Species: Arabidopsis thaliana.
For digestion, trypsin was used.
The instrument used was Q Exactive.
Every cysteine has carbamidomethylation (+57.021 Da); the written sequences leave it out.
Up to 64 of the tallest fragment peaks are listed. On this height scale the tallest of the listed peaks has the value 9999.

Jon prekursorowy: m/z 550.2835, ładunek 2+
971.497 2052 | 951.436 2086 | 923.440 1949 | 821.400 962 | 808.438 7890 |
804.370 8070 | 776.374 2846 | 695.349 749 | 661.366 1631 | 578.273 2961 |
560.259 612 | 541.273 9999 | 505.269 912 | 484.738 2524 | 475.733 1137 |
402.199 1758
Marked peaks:
- 505.269: y4
- 661.366: y5
- 808.438: y6
- 971.497: y7
- 821.400: b6
- 484.738: b7++
- 578.273: b4-NH3
- 804.370: b6-NH3
- 402.199: b6-H2O++
- 951.436: b7-NH3
- 475.733: b7-H2O++
- 541.273: p-H2O++
Leading candidate: QYFRPEFL (almost certain, 99%)
Mods: none; Molecular formula: C54H74N12O13; Error: +2.4 ppm; Explained intensity: 87%; Bond coverage: 6 of 7; Cleavage: one end was not made by the enzyme